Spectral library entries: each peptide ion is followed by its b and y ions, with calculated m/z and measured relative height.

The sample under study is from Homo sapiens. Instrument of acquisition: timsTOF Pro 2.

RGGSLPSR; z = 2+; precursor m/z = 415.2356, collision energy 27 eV
271.15 (428) b3
358.18 (707) b4
359.20 (493) y3
471.27 (1000) b5
559.32 (193) y5
568.32 (307) b6
616.34 (586) y6
655.35 (586) b7
673.36 (957) y7

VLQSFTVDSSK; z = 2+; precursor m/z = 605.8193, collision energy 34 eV
213.16 (140) b2
321.18 (324) y3
341.22 (254) b3
428.25 (47) b4
436.20 (808) y4
535.27 (619) y5
636.32 (750) y6
783.39 (668) y7
870.42 (1000) y8
998.48 (427) y9
1111.56 (99) y10

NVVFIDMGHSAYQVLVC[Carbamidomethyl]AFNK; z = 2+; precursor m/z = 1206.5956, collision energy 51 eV
261.16 (585) y2
313.19 (894) b3
460.26 (521) b4
479.26 (1000) y4
573.34 (149) b5
639.29 (106) y5
688.37 (681) b6
738.36 (776) y6
1013.49 (255) b9
1078.57 (234) y9
1100.52 (415) b10
1312.67 (117) y11
1334.62 (255) b12
1399.70 (106) y12
1561.75 (553) b14
1593.78 (372) y14
1674.83 (117) b15

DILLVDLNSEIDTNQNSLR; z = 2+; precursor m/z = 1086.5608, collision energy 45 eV
342.20 (348) b3
375.24 (674) y3
455.29 (933) b4
489.28 (1000) y4
554.35 (416) b5
617.34 (551) y5
669.38 (124) b6
731.38 (259) y6
782.47 (820) b7
832.43 (865) y7
896.51 (135) b8
947.45 (618) y8
983.54 (124) b9
1060.54 (236) y9
1112.58 (259) b10
1189.58 (472) y10
1225.67 (360) b11
1276.61 (449) y11
1340.69 (146) b12
1390.66 (112) y12
1618.77 (124) y14
1683.84 (135) b15

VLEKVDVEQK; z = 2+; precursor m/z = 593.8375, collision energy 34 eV
275.17 (471) y2
342.20 (1000) b3
404.21 (318) y3
503.28 (447) y4
569.37 (565) b5
618.31 (482) y5
684.39 (612) b6
717.38 (835) y6
783.46 (612) b7
845.47 (729) y7
974.52 (718) y8
1040.56 (365) b9
1087.60 (741) y9